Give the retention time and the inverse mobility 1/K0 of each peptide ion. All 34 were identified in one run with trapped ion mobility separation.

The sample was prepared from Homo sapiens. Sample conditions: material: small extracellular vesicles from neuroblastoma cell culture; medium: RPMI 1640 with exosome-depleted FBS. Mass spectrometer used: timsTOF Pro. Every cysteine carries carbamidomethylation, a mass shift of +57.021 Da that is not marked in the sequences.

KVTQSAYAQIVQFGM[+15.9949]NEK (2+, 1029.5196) RT 30.5 min; 1/K0 = 1.171
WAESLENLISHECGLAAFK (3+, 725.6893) RT 48.6 min; 1/K0 = 0.889
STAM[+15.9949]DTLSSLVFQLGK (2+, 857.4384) RT 50.0 min; 1/K0 = 1.080
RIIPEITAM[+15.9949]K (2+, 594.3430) RT 20.9 min; 1/K0 = 0.885
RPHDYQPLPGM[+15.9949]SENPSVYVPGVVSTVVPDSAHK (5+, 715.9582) RT 36.7 min; 1/K0 = 1.016
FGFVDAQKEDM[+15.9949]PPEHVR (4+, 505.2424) RT 22.1 min; 1/K0 = 0.843
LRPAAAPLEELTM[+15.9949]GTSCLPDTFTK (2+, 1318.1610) RT 43.7 min; 1/K0 = 1.353
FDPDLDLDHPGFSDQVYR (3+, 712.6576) RT 38.2 min; 1/K0 = 0.875
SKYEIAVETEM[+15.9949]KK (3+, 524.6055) RT 12.9 min; 1/K0 = 0.827
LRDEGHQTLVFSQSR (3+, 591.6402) RT 16.3 min; 1/K0 = 0.834
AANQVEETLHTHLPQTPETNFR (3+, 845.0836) RT 30.8 min; 1/K0 = 0.977
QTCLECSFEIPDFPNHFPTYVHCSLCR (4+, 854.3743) RT 45.6 min; 1/K0 = 1.001
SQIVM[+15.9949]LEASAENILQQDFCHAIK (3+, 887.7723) RT 53.7 min; 1/K0 = 0.985
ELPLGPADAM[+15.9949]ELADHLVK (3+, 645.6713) RT 45.1 min; 1/K0 = 0.920
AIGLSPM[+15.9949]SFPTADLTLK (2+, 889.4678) RT 45.6 min; 1/K0 = 1.106
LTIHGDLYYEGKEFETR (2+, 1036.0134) RT 28.7 min; 1/K0 = 1.245
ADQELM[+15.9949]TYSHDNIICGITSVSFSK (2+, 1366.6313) RT 41.9 min; 1/K0 = 1.326
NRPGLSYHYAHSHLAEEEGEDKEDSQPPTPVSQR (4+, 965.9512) RT 17.9 min; 1/K0 = 1.021
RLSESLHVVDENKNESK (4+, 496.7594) RT 12.4 min; 1/K0 = 0.817
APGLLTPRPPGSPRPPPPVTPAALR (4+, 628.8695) RT 31.5 min; 1/K0 = 0.999
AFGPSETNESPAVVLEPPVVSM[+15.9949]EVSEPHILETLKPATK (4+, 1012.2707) RT 47.1 min; 1/K0 = 1.171
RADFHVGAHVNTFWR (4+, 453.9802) RT 25.4 min; 1/K0 = 0.828
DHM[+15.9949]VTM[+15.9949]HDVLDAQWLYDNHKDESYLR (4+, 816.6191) RT 33.0 min; 1/K0 = 0.994
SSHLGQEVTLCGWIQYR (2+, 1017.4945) RT 38.1 min; 1/K0 = 1.162
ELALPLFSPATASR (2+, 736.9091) RT 47.0 min; 1/K0 = 1.002
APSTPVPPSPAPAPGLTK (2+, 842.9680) RT 27.1 min; 1/K0 = 1.067
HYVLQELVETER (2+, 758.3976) RT 31.7 min; 1/K0 = 1.014
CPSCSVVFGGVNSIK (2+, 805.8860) RT 31.9 min; 1/K0 = 1.034
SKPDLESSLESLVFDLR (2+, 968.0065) RT 56.3 min; 1/K0 = 1.142
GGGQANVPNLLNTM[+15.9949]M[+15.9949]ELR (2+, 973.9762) RT 35.0 min; 1/K0 = 1.143
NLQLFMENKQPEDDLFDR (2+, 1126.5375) RT 41.8 min; 1/K0 = 1.226
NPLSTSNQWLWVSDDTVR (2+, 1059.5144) RT 45.3 min; 1/K0 = 1.189
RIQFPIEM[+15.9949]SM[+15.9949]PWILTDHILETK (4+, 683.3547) RT 47.8 min; 1/K0 = 0.914
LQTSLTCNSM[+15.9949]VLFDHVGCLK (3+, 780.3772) RT 38.8 min; 1/K0 = 0.987